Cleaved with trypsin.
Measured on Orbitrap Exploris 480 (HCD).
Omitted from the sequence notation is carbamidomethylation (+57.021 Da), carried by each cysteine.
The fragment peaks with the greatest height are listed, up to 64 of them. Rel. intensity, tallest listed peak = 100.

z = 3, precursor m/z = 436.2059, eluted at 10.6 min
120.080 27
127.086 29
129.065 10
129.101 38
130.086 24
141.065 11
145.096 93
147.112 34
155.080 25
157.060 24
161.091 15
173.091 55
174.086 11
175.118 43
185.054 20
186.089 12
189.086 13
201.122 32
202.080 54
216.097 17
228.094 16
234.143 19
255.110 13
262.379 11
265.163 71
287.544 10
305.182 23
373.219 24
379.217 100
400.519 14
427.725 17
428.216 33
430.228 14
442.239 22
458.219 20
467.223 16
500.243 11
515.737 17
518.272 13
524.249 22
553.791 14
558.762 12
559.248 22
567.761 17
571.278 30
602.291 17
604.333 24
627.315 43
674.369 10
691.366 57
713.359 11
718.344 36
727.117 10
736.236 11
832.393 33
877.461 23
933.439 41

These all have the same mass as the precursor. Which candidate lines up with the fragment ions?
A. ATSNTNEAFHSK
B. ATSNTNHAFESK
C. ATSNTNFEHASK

C

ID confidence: near certain
Peaks accounted for:
147.112	y1
234.143	y2
305.182	y3
442.239	y4
571.278	y5
718.344	y6
832.393	y7
933.439	y8
467.223	y8^2+
524.249	y9^2+
567.761	y10^2+
173.091	b2
129.101	y1-H2O
130.086	y1-NH3
458.219	y8-H2O^2+
515.737	y9-NH3^2+
558.762	y10-H2O^2+
559.248	y10-NH3^2+
155.080	b2-H2O
145.096	a2
120.080	imm. F